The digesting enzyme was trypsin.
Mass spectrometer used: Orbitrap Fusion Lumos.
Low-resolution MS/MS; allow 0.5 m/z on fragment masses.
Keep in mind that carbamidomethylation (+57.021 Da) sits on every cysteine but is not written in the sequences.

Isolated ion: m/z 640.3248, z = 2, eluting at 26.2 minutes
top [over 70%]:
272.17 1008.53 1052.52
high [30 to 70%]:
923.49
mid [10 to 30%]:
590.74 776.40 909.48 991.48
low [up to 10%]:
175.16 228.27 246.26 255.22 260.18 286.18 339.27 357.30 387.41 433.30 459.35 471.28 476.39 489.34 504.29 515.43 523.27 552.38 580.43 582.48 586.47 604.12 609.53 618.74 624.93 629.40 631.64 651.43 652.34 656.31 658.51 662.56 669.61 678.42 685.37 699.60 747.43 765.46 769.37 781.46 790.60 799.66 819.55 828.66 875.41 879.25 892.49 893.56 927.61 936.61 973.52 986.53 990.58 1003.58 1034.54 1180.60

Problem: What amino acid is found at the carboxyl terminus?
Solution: Arginine (R).

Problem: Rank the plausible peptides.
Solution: VKEFFNQDPR
Probability correct: 99%

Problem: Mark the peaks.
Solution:
175.16 y1
228.27 b2
255.22 y2-NH3
272.17 y2
339.27 b3-H2O
357.30 b3
476.39 a4
504.29 b4
515.43 y4
590.74 y9²⁺
629.40 y5
651.43 b5
652.34 b5 M+1
747.43 b6-H2O
765.46 b6
776.40 y6
875.41 b7-H2O
923.49 y7
990.58 b8-H2O
991.48 b8-NH3
1008.53 b8
1034.54 y8-H2O
1052.52 y8
1180.60 y9